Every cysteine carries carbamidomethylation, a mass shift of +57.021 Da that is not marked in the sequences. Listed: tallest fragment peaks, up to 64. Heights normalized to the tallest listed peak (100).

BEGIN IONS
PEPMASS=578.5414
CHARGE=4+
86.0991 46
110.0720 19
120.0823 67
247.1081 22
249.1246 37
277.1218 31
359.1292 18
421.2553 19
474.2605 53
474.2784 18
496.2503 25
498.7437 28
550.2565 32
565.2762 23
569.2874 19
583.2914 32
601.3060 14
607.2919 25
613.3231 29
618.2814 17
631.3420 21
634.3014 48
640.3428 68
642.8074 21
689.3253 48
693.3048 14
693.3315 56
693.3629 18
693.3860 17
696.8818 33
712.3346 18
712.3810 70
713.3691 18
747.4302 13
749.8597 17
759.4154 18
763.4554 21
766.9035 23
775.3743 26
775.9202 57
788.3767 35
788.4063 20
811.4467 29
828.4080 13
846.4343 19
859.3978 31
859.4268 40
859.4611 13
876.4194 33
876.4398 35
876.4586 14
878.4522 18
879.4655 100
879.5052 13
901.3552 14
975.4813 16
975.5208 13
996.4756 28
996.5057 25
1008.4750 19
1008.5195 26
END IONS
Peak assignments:
m/z 640.34: y12²⁺
m/z 775.92: y15²⁺
m/z 689.33: y6
m/z 86.10: imm L/I
m/z 859.43: y8
m/z 788.38: y7
m/z 696.88: y13²⁺
m/z 583.29: b6-H2O
m/z 498.74: y9²⁺
m/z 996.48: y9
m/z 496.25: b5-H2O
m/z 766.90: y15-H2O²⁺
m/z 631.34: y12-H2O²⁺
m/z 110.07: imm H
m/z 421.26: GLIH internal
m/z 618.28: y5
m/z 601.31: b6
Best match: QTIGNSCGTIGLIHAVANNQDK, 0.90
Share of listed intensity explained: 32% | Bonds covered: 9 of 21 | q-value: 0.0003 | Organism: Homo sapiens

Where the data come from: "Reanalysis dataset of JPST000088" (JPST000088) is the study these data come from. The sample is from Homo sapiens. Raw data were re-searched with three search engines and a combined score under target-decoy FDR control. Runs are repeated analyses of the same fibroblast line, with no experimental groups. The digesting enzyme was trypsin. Spectra from TripleTOF 5600.